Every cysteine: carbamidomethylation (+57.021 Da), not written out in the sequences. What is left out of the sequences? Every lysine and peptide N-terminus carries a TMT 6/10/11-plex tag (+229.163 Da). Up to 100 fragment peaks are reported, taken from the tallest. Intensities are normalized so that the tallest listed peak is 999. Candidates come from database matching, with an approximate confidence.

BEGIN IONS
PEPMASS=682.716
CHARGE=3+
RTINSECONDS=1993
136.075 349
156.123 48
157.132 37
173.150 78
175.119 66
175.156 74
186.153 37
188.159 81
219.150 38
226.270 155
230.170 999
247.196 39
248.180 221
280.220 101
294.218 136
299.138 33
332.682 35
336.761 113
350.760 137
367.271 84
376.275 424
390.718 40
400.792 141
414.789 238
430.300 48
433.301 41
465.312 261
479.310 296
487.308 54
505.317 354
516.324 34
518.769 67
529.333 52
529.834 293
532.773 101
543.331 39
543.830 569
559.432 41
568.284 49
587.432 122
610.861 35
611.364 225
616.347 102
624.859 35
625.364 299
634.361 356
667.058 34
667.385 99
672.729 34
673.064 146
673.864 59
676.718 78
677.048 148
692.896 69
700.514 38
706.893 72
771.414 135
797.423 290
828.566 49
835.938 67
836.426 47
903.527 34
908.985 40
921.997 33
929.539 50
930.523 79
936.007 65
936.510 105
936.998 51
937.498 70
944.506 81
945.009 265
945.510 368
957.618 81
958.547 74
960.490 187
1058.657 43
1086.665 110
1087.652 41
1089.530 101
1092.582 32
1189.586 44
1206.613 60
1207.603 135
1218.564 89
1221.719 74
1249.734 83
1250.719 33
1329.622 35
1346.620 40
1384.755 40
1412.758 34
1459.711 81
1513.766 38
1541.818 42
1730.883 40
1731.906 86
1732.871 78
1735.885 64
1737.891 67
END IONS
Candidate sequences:
1. KLQEEYYEEK 0.99
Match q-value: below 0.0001
Protein's organism: Homo sapiens
Precursor neutral mass: 2045.126 Da
Order not shown by the fragments: none
Labelled peaks: immonium Y 136.08 | tag ion 230.17 | b1 2+ 294.22 | b2 2+ 350.76 | y1 376.28 | b3 2+ 414.79 | b4 2+ 479.31 | y2-H2O 487.31 | y2 505.32 | b5 2+ 543.83 | a1 559.43 | b1 587.43 | y3-H2O 616.35 | b6 2+ 625.36 | y3 634.36 | precursor-H2O 3+ 676.72 | precursor-NH3 3+ 677.05 | b2 700.51 | b7 2+ 706.89 | b8 2+ 771.41 | y4 797.42 | b3 828.57 | b9 2+ 835.94 | b4 957.62 | y5 960.49 | a5 1058.66 | b5 1086.67 | y6 1089.53 | y7 1218.56 | a6 1221.72 | b6 1249.73 | y8-NH3 1329.62 | y8 1346.62 | y9 1459.71 | b8 1541.82

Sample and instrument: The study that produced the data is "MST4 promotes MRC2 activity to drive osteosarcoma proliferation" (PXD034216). The biological source of the sample is Homo sapiens. The proteins underwent trypsin digestion. The spectra come from Orbitrap Fusion, and fragmentation was by HCD.